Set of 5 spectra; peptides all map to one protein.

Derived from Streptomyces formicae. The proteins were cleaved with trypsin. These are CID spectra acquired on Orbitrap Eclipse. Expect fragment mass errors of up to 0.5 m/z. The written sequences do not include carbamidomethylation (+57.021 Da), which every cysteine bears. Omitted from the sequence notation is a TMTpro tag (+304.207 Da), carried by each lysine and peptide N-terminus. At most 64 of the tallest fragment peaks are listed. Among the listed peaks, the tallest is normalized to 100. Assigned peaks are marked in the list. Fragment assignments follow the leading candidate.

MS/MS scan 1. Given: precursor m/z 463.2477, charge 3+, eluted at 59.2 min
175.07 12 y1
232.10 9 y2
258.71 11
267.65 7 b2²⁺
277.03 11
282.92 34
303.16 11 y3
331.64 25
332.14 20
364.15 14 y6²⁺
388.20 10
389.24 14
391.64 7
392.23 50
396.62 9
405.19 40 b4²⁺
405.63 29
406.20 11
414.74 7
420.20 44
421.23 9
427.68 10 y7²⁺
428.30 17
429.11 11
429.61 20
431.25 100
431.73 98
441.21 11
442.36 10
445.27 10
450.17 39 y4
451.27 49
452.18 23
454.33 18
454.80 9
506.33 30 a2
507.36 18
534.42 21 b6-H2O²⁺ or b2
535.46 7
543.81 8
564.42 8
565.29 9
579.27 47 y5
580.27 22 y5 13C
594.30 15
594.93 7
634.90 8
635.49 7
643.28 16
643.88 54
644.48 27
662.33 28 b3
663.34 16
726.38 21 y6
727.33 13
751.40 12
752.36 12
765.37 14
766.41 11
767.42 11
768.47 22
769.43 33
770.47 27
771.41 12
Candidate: TQQFEFAGR
Estimated confidence: high, 99%
Alternative assignments: -

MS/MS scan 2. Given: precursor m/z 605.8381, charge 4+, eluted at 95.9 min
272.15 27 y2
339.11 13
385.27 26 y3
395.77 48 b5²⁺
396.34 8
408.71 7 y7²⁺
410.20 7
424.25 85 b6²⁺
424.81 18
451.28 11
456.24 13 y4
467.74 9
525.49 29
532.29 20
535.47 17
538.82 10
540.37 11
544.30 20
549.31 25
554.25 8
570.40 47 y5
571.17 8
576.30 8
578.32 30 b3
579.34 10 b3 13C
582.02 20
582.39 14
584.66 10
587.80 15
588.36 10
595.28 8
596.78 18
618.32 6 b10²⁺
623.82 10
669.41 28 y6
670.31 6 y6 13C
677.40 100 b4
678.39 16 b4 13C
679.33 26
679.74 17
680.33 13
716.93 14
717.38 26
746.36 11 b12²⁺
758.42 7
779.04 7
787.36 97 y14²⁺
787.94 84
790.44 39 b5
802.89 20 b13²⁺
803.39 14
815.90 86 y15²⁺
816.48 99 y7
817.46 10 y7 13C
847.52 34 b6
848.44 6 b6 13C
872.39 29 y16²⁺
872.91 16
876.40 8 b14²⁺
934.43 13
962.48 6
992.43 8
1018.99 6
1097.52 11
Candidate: SDAVLGPYGAQQLFVNALPR
Estimated confidence: high, 99%
Alternative assignments: -

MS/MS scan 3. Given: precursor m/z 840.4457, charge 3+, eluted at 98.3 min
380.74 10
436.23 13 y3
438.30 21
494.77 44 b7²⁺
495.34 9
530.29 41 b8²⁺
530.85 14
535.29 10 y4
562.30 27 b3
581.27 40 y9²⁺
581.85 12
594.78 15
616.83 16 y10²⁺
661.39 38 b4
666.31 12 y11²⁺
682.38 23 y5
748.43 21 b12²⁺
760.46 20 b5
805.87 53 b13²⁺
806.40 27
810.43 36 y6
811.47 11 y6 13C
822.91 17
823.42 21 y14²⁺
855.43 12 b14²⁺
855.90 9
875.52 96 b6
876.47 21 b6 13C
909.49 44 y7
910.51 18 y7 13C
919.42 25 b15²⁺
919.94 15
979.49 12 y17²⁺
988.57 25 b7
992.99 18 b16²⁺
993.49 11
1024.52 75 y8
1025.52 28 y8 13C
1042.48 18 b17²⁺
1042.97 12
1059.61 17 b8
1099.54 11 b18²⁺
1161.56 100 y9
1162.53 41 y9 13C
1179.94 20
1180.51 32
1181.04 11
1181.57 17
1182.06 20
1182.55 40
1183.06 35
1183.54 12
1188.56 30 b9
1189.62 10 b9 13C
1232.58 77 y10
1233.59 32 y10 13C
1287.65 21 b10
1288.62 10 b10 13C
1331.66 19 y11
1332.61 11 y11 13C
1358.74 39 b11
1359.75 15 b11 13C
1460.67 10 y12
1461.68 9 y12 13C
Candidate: AADVVDLAEVAHDVQFVNFR
Estimated confidence: high, 99%
Alternative assignments: -

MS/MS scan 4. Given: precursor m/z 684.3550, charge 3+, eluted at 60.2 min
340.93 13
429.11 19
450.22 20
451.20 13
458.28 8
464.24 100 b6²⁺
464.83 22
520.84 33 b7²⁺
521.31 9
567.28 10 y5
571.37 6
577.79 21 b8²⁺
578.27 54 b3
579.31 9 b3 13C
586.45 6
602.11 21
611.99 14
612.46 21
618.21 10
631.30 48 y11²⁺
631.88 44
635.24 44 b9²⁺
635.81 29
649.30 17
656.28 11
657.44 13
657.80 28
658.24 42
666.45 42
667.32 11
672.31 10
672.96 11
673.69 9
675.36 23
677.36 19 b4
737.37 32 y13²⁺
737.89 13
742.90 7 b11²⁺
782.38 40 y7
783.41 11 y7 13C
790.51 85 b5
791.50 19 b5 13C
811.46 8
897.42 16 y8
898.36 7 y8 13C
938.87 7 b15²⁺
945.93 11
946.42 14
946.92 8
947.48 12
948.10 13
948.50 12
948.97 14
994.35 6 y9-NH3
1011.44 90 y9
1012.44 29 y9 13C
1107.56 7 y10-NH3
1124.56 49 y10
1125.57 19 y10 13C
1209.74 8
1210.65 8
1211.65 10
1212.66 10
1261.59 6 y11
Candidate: TGDVLHINDSQYSAAR
Estimated confidence: high, 99%
Alternative assignments: -

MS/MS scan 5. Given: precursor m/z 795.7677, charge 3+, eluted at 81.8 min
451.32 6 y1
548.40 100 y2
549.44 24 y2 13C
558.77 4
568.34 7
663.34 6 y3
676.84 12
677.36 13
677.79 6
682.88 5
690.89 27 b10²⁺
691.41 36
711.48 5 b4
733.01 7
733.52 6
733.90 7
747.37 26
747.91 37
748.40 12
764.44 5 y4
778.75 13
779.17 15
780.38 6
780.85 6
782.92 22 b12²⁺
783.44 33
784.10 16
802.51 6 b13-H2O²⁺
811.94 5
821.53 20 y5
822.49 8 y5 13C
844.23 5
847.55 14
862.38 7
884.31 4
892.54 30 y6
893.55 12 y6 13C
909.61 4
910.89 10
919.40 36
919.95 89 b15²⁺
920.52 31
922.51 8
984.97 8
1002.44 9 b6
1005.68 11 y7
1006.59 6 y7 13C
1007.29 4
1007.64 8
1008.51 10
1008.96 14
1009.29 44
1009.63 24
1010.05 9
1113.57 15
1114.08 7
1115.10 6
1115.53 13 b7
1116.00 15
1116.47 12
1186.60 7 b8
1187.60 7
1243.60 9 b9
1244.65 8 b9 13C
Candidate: FMGAYQLAGHLAGTDPK
Estimated confidence: high, 99%
Alternative assignments: -

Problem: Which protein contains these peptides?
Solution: Uncharacterized protein (KY5_6407c, A0A291QJ05).

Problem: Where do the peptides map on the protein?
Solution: FMGAYQLAGHLAGTDPK (177-193), TQQFEFAGR (382-390), TGDVLHINDSQYSAAR (391-406), AADVVDLAEVAHDVQFVNFR (417-436), SDAVLGPYGAQQLFVNALPR (457-476).

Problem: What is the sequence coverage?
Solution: Sequence coverage is 16% (82 of 525 residues).